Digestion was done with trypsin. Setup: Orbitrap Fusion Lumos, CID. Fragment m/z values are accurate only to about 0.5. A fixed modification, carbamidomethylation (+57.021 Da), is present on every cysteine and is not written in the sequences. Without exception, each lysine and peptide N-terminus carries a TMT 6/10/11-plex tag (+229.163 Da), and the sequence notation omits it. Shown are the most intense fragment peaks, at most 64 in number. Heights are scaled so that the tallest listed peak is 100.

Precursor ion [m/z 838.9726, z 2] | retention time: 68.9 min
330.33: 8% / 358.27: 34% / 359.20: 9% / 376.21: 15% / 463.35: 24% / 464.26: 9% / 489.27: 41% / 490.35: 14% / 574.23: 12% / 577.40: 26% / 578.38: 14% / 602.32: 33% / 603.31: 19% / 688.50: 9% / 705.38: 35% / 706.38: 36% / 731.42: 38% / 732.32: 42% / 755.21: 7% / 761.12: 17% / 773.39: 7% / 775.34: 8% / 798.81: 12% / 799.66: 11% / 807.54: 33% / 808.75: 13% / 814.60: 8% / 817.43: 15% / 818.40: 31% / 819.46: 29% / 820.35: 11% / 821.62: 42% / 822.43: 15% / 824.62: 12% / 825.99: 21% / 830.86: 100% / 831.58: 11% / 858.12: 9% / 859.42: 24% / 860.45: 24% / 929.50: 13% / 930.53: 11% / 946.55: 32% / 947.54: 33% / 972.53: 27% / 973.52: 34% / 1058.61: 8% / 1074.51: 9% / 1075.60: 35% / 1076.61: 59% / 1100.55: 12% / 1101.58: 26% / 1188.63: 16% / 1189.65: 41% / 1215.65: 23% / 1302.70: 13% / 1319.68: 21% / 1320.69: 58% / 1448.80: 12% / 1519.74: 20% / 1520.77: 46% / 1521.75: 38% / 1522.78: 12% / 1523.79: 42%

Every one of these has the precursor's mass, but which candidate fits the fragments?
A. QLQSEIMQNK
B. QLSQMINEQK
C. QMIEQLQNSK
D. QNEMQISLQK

Option C. Looking at matched b and y ions, we get 4 for A, 6 for B, 16 for C and 9 for D.

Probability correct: 99%
Peaks accounted for: 330.33 -> a1, 358.27 -> b1, 376.21 -> y1, 463.35 -> y2, 464.26 -> y2 isotope, 489.27 -> b2, 490.35 -> b2 isotope, 574.23 -> a3, 577.40 -> y3, 602.32 -> b3, 705.38 -> y4, 731.42 -> b4, 818.40 -> y5, 859.42 -> b5, 929.50 -> y6-NH3, 946.55 -> y6, 972.53 -> b6, 1058.61 -> y7-NH3, 1075.60 -> y7, 1100.55 -> b7, 1188.63 -> y8, 1302.70 -> y9-NH3, 1319.68 -> y9